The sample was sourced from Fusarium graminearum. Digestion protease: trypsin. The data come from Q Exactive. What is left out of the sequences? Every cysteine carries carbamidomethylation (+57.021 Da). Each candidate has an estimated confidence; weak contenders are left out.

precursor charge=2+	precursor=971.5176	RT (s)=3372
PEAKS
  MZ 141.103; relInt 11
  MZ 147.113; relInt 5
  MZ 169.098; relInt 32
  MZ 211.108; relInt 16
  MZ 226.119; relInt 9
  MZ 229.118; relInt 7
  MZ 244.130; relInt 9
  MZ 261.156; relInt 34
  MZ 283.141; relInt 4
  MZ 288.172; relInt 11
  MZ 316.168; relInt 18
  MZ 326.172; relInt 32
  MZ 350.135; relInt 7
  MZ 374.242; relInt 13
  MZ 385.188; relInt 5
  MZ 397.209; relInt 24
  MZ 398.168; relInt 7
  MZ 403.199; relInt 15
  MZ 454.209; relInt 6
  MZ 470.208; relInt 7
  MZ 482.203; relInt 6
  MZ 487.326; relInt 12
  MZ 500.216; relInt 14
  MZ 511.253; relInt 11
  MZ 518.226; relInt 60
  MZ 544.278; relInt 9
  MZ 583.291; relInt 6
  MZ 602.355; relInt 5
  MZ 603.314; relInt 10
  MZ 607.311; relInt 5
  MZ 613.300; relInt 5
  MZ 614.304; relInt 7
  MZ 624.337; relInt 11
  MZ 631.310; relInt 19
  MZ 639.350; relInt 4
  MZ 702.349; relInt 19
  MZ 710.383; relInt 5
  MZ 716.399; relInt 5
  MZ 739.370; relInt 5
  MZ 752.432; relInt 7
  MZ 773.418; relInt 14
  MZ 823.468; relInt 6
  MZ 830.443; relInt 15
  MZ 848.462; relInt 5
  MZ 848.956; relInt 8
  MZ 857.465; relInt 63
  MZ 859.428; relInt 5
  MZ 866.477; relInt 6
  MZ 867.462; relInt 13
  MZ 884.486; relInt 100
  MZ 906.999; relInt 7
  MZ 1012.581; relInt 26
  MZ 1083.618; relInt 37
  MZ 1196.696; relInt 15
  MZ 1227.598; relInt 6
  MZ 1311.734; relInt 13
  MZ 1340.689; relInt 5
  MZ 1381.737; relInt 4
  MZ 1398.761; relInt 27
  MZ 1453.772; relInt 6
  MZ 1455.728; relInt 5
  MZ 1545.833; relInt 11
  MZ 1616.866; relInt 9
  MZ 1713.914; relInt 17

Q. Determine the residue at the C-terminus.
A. K, lysine.

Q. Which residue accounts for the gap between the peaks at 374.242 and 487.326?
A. Observed 113.084, residue mass 113.084, matched to leucine or isoleucine (L/I).

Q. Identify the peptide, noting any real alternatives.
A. [+42.0106]-SVPAFSDIAKPANDLLNK (confidence 99%)

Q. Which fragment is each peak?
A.
- 141.103: internal-PA-CO
- 147.113: y(1)
- 169.098: internal-PA
- 211.108: b(2)-H2O
- 229.118: b(2)
- 244.130: y(2)-NH3
- 261.156: y(2)
- 283.141: internal-PAN
- 316.168: internal-PAF
- 326.172: b(3)
- 350.135: internal-FSD
- 374.242: y(3)
- 397.209: b(4)
- 398.168: internal-PAND
- 403.199: internal-PAFS
- 487.326: y(4)
- 511.253: internal-PANDL
- 518.226: internal-PAFSD
- 544.278: b(5)
- 602.355: y(5)
- 603.314: a(6)
- 613.300: b(6)-H2O
- 624.337: internal-PANDLL
- 631.310: b(6)
- 716.399: y(6)
- 773.418: y(14)++
- 848.462: y(16)-H2O++
- 848.956: y(16)-NH3++
- 857.465: y(16)++
- 859.428: b(8)
- 866.477: y(8)-H2O
- 867.462: y(8)-NH3
- 884.486: y(8)
- 906.999: y(17)++
- 1012.581: y(9)
- 1083.618: y(10)
- 1196.696: y(11)
- 1311.734: y(12)
- 1340.689: b(13)
- 1381.737: y(13)-NH3
- 1398.761: y(13)
- 1455.728: b(14)
- 1545.833: y(14)
- 1616.866: y(15)
- 1713.914: y(16)

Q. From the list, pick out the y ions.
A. y1, y2, y3, y4, y5, y6, y8, y9, y10, y11, y12, y13, y14, y15, y16 and y17.

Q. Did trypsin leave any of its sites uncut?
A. The peptide contains none.